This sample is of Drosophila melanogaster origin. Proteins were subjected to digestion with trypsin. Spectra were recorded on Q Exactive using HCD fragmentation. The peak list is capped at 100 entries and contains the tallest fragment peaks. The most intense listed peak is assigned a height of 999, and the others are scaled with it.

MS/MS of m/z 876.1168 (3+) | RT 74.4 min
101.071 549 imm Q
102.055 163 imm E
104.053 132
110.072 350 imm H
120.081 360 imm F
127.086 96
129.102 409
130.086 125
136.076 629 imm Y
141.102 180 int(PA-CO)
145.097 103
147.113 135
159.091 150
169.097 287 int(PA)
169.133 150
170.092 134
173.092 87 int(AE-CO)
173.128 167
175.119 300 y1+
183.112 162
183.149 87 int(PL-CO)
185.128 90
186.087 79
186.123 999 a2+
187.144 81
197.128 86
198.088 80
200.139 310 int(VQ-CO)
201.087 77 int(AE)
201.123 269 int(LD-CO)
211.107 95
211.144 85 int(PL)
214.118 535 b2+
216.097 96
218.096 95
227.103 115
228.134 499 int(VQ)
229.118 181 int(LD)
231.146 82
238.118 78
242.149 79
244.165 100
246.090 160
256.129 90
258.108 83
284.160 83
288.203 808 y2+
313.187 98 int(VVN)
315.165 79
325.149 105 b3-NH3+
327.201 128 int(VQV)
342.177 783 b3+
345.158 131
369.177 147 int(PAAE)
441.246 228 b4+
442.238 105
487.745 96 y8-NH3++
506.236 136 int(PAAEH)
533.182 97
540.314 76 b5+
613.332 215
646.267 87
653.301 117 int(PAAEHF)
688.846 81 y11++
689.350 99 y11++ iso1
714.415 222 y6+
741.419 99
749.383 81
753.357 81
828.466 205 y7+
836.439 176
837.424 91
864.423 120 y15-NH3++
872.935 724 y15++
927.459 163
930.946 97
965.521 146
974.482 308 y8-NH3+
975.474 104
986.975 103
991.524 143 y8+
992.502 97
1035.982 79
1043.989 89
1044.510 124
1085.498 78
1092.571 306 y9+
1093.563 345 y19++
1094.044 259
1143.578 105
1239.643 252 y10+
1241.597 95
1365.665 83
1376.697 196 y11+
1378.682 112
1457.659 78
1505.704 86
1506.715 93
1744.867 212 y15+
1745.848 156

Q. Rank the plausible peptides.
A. {"NVQVVNLDPAAEHFTYNPLTDIR": "99%"}

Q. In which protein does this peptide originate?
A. GPN-loop GTPase 3 (NEST:bs33f03, Q9VI70), residues 32 to 54.

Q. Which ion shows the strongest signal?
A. The peak at m/z 186.123 comes from a2+, that is, the first 2 residues (NV), charge 1+, minus CO.

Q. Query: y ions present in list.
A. y1, y2, y6, y7, y8, y9, y10, y11, y15 and y19.